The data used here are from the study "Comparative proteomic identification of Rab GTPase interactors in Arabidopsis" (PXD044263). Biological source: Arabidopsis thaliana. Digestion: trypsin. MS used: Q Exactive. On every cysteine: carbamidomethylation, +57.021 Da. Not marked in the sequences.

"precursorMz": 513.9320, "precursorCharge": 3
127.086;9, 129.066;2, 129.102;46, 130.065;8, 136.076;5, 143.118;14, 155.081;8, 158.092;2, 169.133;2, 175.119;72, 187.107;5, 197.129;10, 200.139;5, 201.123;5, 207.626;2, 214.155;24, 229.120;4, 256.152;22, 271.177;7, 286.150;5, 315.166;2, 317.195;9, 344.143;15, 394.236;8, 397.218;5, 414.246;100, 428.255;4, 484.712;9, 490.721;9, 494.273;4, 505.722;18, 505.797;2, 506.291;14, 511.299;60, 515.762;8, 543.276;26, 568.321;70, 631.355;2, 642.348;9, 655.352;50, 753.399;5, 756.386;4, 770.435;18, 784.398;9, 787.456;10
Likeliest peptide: AKDLDVNESGPPAAR
Conf.: 99%
Competing matches: nothing close
Modified residues: none | Molecular formula: C64H106N20O24 | Theoretical neutral mass: 1538.7689 Da | Precursor error: +3.4 ppm | Intensity explained: 68% | Species: Arabidopsis thaliana | Observed mass: 1538.774 Da
Explained peaks:
175.119  y1
317.195  y3
414.246  y4
207.626  y4^2
511.299  y5
256.152  y5^2
568.321  y6
655.352  y7
784.398  y8
200.139  b2
315.166  b3
428.255  b4
543.276  b5
642.348  b6
756.386  b7
158.092  y1-NH3
397.218  y4-NH3
494.273  y5-NH3
127.086  internal-GP-CO
155.081  internal-GP
201.123  internal-DL-CO
229.120  internal-DL
344.143  internal-DLD